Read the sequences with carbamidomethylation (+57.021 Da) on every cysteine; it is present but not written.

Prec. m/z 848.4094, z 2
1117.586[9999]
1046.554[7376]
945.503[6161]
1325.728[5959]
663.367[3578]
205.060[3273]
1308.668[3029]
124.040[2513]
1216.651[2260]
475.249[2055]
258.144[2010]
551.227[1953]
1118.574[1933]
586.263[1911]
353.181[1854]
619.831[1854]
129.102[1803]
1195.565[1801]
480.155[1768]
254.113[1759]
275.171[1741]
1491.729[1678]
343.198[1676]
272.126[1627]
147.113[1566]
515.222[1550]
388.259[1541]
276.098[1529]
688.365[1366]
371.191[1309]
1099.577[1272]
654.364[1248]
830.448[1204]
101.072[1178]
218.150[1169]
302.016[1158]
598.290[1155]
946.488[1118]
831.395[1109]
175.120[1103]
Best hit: GM[Oxidation]GW[Dioxidation]VATGSLNVEQAK [90%]
Bonds covered: 9 of 15 | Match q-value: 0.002 | Taxon: Homo sapiens | Measured neutral mass: 1694.804 Da | Order not fixed by the main ion series: G1-M2, G3-W4, G8-L10, N11-V12, E13-Q14
Labelled peaks:
1117.586[9999] y_11
1046.554[7376] y_10
945.503[6161] y_9
1325.728[5959] none
663.367[3578] none
205.060[3273] none
1308.668[3029] none
124.040[2513] none
1216.651[2260] y_12
475.249[2055] y_4
258.144[2010] internal GSL
551.227[1953] none
1118.574[1933] none
586.263[1911] b_6-64
353.181[1854] none
619.831[1854] none
129.102[1803] y_1-18
1195.565[1801] none
480.155[1768] b_4
254.113[1759] none
275.171[1741] none
1491.729[1678] y_14
343.198[1676] none
272.126[1627] none
147.113[1566] y_1
515.222[1550] b_5-64
388.259[1541] none
276.098[1529] none
688.365[1366] y_6
371.191[1309] none
1099.577[1272] y_11-18
654.364[1248] none
830.448[1204] none
101.072[1178] Imm-Q
218.150[1169] y_2
302.016[1158] none
598.290[1155] none
946.488[1118] none
831.395[1109] none
175.120[1103] none

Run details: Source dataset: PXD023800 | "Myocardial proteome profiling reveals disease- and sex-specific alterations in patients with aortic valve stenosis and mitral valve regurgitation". Taxon: Homo sapiens. Proteolysis: trypsin. Note that fragmentation was by HCD.